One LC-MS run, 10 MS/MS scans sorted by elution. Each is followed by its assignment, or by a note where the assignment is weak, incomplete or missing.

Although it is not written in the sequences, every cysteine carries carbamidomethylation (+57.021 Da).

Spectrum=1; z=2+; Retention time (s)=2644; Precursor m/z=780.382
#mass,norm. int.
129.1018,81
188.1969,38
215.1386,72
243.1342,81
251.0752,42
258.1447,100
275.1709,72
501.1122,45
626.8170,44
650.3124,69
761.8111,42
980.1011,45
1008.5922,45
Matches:
#1 IEEEGKELNQDQK, probability 60%
Identified fragments:
  129.1018 y1-H2O
  215.1386 a2
  243.1342 b2
  258.1447 y2-NH3
  275.1709 y2
  650.3124 y11-H2O++

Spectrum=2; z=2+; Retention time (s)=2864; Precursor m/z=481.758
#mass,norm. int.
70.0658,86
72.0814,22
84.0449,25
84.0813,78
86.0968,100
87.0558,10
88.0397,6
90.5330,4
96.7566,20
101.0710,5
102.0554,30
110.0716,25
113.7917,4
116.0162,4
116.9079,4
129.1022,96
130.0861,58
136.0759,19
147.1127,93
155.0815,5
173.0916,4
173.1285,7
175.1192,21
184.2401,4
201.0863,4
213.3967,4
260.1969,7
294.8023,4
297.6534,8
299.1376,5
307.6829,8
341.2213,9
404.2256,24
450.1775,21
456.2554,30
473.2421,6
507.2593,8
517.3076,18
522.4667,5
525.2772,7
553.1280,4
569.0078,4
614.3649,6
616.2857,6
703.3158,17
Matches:
#1 RALDCSLK, probability 65%
Identified fragments:
  84.0813 immonium K-NH3
  86.0968 immonium L/I
  88.0397 immonium D
  129.1022 y1-H2O
  130.0861 y1-NH3
  147.1127 y1
  260.1969 y2
  456.2554 b4
  473.2421 precursor-NH3++
  507.2593 y4
  616.2857 b5
  703.3158 b6

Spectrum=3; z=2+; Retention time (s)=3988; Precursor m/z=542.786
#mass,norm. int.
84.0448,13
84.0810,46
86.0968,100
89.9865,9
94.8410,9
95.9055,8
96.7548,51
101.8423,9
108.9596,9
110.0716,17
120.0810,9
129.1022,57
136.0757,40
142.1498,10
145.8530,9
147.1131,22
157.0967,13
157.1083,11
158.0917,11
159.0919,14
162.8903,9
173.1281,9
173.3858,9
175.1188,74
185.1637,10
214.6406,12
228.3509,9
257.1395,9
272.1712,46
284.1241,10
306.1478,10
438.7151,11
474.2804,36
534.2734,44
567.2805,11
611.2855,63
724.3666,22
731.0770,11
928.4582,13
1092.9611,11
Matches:
#1 RGPQGDIWR, probability 70%
Identified fragments:
  84.0448 immonium Q-NH3
  86.0968 immonium L/I
  157.1083 y1-H2O
  158.0917 y1-NH3
  159.0919 immonium W
  175.1188 y1
  306.1478 b6++
  474.2804 y3
  534.2734 precursor-NH3++
  611.2855 b6
  724.3666 b7
  928.4582 y8

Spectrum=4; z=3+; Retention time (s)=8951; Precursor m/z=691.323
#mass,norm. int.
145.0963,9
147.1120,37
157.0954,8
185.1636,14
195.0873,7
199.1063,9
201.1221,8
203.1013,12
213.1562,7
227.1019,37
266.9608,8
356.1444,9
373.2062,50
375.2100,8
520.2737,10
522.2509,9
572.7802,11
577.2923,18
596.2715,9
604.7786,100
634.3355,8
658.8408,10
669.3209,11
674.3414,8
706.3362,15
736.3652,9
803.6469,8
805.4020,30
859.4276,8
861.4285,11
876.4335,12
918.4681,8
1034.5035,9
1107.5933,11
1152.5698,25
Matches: no reliable match

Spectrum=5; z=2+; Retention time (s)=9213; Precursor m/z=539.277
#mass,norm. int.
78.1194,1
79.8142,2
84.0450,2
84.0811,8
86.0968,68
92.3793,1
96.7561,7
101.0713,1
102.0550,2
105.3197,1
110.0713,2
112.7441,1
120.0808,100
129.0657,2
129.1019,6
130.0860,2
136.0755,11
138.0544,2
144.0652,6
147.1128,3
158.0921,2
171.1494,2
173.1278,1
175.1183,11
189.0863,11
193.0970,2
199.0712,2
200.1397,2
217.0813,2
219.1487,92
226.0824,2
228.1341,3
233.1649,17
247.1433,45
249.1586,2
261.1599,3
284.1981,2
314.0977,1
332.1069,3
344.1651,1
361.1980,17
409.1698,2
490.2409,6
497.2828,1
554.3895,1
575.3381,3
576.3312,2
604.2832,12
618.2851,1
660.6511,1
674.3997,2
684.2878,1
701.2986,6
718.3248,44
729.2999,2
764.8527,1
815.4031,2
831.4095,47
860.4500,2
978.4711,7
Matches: not identified

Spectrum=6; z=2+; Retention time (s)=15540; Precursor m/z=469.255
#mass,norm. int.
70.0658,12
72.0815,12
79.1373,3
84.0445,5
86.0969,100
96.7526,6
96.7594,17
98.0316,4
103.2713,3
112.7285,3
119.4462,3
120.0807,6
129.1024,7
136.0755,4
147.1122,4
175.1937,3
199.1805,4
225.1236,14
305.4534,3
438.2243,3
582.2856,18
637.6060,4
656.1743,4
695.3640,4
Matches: unknown

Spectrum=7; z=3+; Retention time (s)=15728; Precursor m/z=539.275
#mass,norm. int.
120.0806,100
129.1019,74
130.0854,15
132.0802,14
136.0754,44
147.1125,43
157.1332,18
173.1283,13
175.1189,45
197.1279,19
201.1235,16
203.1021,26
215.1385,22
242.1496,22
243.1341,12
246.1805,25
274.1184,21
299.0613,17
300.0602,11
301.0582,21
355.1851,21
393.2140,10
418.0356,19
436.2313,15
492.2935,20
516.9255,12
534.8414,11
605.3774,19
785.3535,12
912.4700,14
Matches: unassigned

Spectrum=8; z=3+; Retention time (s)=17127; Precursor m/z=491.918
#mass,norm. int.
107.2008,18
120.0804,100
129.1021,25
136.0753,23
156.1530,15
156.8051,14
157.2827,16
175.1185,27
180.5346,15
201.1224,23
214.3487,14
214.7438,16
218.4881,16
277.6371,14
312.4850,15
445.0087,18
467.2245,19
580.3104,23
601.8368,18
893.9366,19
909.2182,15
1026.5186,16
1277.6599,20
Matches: unassigned

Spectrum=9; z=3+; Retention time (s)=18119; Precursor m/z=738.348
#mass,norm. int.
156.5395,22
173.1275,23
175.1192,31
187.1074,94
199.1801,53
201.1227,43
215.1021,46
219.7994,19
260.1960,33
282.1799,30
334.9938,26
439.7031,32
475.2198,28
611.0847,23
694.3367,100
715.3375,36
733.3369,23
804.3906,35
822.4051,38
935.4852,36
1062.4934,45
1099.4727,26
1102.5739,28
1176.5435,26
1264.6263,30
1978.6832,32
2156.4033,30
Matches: unknown

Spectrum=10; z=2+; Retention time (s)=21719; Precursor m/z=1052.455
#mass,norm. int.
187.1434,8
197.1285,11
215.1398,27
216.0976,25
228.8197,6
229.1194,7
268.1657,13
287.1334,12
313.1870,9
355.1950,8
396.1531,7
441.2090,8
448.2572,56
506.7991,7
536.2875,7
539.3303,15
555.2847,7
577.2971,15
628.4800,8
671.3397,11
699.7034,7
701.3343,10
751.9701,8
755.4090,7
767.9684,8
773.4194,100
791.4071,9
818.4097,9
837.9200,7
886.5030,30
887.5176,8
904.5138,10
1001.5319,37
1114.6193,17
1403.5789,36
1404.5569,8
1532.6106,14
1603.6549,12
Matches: not identified

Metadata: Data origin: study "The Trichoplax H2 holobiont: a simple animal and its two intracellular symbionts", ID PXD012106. Derived from Trichoplax sp. H2. Recorded for this sample: material: whole animals. Enzyme used for proteolysis: trypsin. Tandem mass spectra were obtained on Q Exactive by means of HCD fragmentation.